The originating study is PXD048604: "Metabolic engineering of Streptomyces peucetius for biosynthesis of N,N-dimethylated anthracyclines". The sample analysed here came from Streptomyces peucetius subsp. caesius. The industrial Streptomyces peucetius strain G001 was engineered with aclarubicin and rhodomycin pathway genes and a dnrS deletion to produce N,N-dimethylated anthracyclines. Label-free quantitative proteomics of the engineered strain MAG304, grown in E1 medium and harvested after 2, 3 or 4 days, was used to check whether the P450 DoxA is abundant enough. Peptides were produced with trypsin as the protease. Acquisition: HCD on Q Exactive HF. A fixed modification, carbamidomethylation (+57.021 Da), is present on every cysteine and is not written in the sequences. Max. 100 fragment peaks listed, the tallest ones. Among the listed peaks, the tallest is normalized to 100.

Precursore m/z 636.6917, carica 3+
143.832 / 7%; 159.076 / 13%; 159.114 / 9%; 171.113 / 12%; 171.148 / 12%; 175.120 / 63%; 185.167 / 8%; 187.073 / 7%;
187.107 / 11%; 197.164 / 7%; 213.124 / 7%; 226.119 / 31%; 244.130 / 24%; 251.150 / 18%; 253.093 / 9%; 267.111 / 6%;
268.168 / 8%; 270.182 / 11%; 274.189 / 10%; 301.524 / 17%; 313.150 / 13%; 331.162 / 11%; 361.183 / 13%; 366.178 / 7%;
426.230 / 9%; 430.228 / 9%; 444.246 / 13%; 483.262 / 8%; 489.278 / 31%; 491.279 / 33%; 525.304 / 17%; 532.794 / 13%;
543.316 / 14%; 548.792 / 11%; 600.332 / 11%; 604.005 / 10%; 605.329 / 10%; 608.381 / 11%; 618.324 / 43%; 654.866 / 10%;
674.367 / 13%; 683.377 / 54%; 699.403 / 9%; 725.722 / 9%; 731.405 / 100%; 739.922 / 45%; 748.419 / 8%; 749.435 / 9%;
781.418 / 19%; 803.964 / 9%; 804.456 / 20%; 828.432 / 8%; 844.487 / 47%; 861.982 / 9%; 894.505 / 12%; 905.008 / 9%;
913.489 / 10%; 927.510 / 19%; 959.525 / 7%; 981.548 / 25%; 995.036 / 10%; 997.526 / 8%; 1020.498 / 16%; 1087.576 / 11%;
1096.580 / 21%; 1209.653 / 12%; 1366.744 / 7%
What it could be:
- VSDKLGVIDHLLEKADR 0.99
Elemental formula: C83H142N24O27 | Cleavages seen: 15 of 16 | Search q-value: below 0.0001 | Taxon: Streptomyces peucetius | Observed mass: 1907.053 Da | Residues the ladder does not order: A15-D16
Peak identities:
internal AD-CO	159.076
a2+	159.114
internal LG	171.113
y1+	175.120
internal AD	187.073
b2+	187.107
internal DK	244.130
internal HL	251.150
internal DH	253.093
internal LGV	270.182
internal SDK-H2O	313.150
internal SDK	331.162
y3+	361.183
internal IDH	366.178
b4+	430.228
internal SDKL	444.246
y4+	489.278
y8++	491.279
b5-H2O+	525.304
b10++	532.794
b5+	543.316
y9++	548.792
b6+	600.332
y10++	605.329
y5+	618.324
y11++	654.866
y12-H2O++	674.367
y12++	683.377
b7+	699.403
y6+	731.405
y13++	739.922
y14++	803.964
y7+	844.487
y16++	905.008
b9+	927.510
y8+	981.548
y9+	1096.580
y10+	1209.653